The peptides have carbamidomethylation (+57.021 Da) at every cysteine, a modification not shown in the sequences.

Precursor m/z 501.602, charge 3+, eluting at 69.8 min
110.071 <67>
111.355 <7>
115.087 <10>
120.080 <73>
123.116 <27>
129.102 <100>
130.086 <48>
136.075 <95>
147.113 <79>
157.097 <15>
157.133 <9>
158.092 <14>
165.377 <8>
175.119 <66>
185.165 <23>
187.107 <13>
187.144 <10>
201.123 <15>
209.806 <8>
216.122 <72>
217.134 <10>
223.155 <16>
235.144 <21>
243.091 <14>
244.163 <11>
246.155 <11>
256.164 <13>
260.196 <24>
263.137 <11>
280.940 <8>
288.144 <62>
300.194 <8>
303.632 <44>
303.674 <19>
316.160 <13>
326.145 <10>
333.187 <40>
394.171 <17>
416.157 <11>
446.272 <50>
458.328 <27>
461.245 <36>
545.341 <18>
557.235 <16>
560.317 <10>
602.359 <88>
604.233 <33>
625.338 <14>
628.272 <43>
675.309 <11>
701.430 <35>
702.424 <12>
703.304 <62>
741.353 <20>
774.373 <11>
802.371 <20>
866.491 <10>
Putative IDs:
1. STHYDVVVGVLSAR (high, 99%)
Chemical formula: C66H107N19O21 | Monoisotopic mass: 1501.7889 Da | Intensity explained: 41% | Cleavages seen: 10 of 13 | From protein: UDP-GalNAc:beta-1,3-N-acetylgalactosaminyltransferase 2 (B3GALNT2, Q8NCR0) | Taxon: Homo sapiens
Matched peaks:
110.071 <67> [immonium H]
111.355 <7> [?]
115.087 <10> [?]
120.080 <73> [?]
123.116 <27> [?]
129.102 <100> [?]
130.086 <48> [?]
136.075 <95> [immonium Y]
147.113 <79> [?]
157.097 <15> [?]
157.133 <9> [?]
158.092 <14> [y1-17]
165.377 <8> [?]
175.119 <66> [y1]
185.165 <23> [?]
187.107 <13> [?]
187.144 <10> [?]
201.123 <15> [?]
209.806 <8> [?]
216.122 <72> [?]
217.134 <10> [?]
223.155 <16> [?]
235.144 <21> [?]
243.091 <14> [?]
244.163 <11> [?]
246.155 <11> [y2]
256.164 <13> [internal-VVG]
260.196 <24> [?]
263.137 <11> [?]
280.940 <8> [?]
288.144 <62> [?]
300.194 <8> [internal-VLS]
303.632 <44> [?]
303.674 <19> [?]
316.160 <13> [y3-17]
326.145 <10> [b3]
333.187 <40> [y3]
394.171 <17> [?]
416.157 <11> [internal-HYD]
446.272 <50> [y4]
458.328 <27> [?]
461.245 <36> [?]
545.341 <18> [y5]
557.235 <16> [?]
560.317 <10> [?]
602.359 <88> [y6]
604.233 <33> [b5]
625.338 <14> [?]
628.272 <43> [?]
675.309 <11> [a6]
701.430 <35> [y7]
702.424 <12> [?]
703.304 <62> [b6]
741.353 <20> [?]
774.373 <11> [a7]
802.371 <20> [b7]
866.491 <10> [?]

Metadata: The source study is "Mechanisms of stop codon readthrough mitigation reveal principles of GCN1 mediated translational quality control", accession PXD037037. The study covers Caenorhabditis elegans and Homo sapiens. The study examines how metazoan cells clear proteins made by stop codon readthrough into the 3′UTR, involving the BAG6 chaperone complex and the ribosome collision sensor GCN1. Proteomics covers affinity pull-downs (GFP-Trap interactome and mRNA pull-down of a YFP reporter) from C. elegans and samples from human HEK293 cells. Proteins were proteolysed with trypsin. Spectra were recorded on Q Exactive HF using HCD fragmentation.